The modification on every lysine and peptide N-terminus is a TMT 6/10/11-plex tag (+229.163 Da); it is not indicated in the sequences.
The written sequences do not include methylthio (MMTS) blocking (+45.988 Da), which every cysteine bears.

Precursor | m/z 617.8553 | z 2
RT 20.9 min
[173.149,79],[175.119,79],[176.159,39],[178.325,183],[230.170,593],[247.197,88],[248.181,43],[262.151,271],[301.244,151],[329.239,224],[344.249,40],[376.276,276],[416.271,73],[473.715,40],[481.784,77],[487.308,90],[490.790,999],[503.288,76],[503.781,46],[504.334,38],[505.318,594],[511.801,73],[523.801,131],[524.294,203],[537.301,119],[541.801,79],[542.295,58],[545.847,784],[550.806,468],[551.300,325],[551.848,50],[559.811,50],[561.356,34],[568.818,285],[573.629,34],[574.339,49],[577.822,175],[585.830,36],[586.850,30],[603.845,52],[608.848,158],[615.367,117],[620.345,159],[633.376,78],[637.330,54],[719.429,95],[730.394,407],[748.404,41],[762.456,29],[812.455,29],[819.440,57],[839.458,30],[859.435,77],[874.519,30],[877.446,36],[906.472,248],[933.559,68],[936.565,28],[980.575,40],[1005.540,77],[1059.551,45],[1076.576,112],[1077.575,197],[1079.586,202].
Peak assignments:
- y1 +K, 376.276
- y2 +E, 505.318
- y3 +N(deam), 620.345
- y4 +Q, 748.404
- y5 +A, 819.440
- y6 +S, 906.472
- b1 +V, 329.239
- b2 +S, 416.271
- b3 +A, 487.308
- b4 +Q, 615.367
- b5 +N(deam), 730.394
- b6 +E, 859.435
- a1, 301.244
- p-H2O^2+, 608.848
- tag ion, 230.170
Potential peptides:
  VSAQN(deam)EK (prob. 99%)
Monoisotopic mass: 1233.6971 Da
Explained intensity: 34%
Bonds covered: 6 of 6
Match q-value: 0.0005
Protein match: Titin (Ttn, A2ASS6)
Measured neutral mass: 1233.696 Da

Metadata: Organism: Mus musculus. Recorded for this sample: strain: C57BL/6J; material: quadriceps muscle; extract: TiO2 phosphopeptide enrichment (acetyl-lysine flow-through); sex: male; mixed groups: young, aged, aged + Corylin, pooled reference. The protease used was trypsin. Data were collected on Orbitrap Fusion Lumos.